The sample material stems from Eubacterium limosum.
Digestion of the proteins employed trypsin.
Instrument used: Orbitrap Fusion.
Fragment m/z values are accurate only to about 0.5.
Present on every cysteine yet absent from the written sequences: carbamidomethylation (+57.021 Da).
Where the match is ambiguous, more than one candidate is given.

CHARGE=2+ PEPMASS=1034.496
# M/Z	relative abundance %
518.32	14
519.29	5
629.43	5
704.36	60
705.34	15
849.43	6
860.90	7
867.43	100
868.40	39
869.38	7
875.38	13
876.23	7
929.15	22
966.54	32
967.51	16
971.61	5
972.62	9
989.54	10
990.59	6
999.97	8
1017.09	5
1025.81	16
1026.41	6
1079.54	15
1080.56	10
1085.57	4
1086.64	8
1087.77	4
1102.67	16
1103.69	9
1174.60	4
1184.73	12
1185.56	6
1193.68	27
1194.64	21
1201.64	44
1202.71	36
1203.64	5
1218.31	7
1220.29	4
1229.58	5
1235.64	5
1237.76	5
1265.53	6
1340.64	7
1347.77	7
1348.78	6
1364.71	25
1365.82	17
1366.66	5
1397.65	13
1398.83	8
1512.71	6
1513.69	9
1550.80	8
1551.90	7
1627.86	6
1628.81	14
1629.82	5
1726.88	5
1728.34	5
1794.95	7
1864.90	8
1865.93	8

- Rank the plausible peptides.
  VIEVDDGFNLVYGENEAGK (prob. 99%)

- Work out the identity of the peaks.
  518.32: y(5)
519.29: y(5) M+1
629.43: y(6)-H2O
704.36: y(7)
705.34: y(7) M+1
849.43: y(8)-H2O
867.43: y(8)
868.40: y(8) M+1
875.38: b(8)
876.23: b(8) M+1
966.54: y(9)
967.51: y(9) M+1
971.61: b(9)-H2O
972.62: b(9)-NH3
989.54: b(9)
990.59: b(9) M+1
1025.81: precursor-H2O²⁺
1079.54: y(10)
1080.56: y(10) M+1
1085.57: b(10)-NH3
1102.67: b(10)
1103.69: b(10) M+1
1184.73: b(11)-NH3
1185.56: b(11)-NH3 M+1
1193.68: y(11)
1194.64: y(11) M+1
1201.64: b(11)
1202.71: b(11) M+1
1340.64: y(12)
1347.77: b(12)-NH3
1348.78: b(12)-NH3 M+1
1364.71: b(12)
1365.82: b(12) M+1
1397.65: y(13)
1398.83: y(13) M+1
1512.71: y(14)
1550.80: b(14)
1551.90: b(14) M+1
1627.86: y(15)
1726.88: y(16)
1864.90: b(17)
1865.93: b(17) M+1

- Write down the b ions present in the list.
  b8, b9, b10, b11, b12, b14 and b17.

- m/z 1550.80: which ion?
  The ion observed at m/z 1550.80 is b(14). It represents the first 14 residues (VIEVDDGFNLVYGE), charge 1+.

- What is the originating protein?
  AAA family ATPase (PTZ04_11280, A0ABT5UPH9), residues 18 to 36 (shared; other genes: 2).